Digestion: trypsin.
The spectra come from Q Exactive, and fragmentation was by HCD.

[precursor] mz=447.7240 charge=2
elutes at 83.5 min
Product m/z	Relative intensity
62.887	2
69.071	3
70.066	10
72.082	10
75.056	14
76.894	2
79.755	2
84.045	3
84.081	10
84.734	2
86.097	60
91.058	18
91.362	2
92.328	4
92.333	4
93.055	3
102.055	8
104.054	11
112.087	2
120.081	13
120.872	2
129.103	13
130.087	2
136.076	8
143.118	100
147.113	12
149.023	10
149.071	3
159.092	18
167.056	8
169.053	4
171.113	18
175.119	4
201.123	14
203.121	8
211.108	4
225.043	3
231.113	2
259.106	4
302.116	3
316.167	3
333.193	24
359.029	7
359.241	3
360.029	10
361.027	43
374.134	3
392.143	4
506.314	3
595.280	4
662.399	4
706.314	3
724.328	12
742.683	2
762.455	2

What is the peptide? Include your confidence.
GIEFDWK, probability 90%

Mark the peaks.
[(84.045, "imm. E-H2O"), (84.081, "imm. K-NH3"), (86.097, "imm. L/I"), (102.055, "imm. E"), (120.081, "imm. F"), (129.103, "y1-H2O"), (130.087, "y1-NH3"), (143.118, "a2"), (147.113, "y1"), (159.092, "imm. W"), (171.113, "b2"), (302.116, "DW internal"), (316.167, "y2-NH3"), (333.193, "y2"), (374.134, "EFD-H2O internal"), (392.143, "EFD internal"), (595.280, "y4"), (706.314, "y5-H2O"), (724.328, "y5")]